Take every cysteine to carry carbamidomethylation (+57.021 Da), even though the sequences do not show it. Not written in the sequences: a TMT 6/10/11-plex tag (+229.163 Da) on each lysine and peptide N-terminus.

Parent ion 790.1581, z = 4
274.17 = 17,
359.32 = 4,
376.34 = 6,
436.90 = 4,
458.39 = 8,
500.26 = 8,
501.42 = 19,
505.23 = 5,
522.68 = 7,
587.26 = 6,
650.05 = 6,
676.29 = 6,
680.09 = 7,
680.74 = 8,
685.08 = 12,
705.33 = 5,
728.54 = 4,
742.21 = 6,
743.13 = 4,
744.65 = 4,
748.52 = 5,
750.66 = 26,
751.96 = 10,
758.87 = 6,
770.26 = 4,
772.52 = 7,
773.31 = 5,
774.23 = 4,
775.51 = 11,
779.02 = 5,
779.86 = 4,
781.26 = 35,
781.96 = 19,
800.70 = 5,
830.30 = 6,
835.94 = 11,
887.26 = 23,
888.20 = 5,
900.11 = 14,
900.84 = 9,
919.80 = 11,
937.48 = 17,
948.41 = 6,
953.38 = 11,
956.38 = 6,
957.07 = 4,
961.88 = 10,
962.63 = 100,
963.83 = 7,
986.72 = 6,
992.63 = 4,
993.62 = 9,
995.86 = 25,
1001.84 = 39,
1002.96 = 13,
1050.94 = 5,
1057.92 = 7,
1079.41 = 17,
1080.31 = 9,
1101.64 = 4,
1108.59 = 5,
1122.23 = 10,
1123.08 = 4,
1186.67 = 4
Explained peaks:
y2 +VR: 274.17
y4 +PE: 500.26
y21^2: 1079.41
b3^2 +KRE: 436.90
b4^2 +E: 501.42
b9^2: 685.08
b10^2 +M: 750.66
b12^2 +VA: 835.94
b13^2 +E: 900.11
b17^2: 1122.23
b23^3: 962.63
y19^2 or b4: 1001.84
Top hit: KREEGPAAAMVAEGEEEGAMRPEVR, probability 99%
Calculated monoisotopic mass: 3156.6062 Da; Precursor error: -0.9 ppm; Matched intensity: 40%; Cleavages seen: 9 of 24; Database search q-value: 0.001; Order not fixed by the main ion series: K1-E3, G5-A9, V11-A12, G14-E17, G18-R21, P22-E23, V24-R25

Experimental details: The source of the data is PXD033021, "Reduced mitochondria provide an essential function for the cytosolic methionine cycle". The sample was prepared from Paratrimastix pyriformis. Experimental condition: material: cells; tmt channels: differential centrifugation subcellular fractions (LOPIT). Enzyme: trypsin. Instrument: Orbitrap Fusion (fragmentation by CID). Fragment tolerance: 0.5 m/z.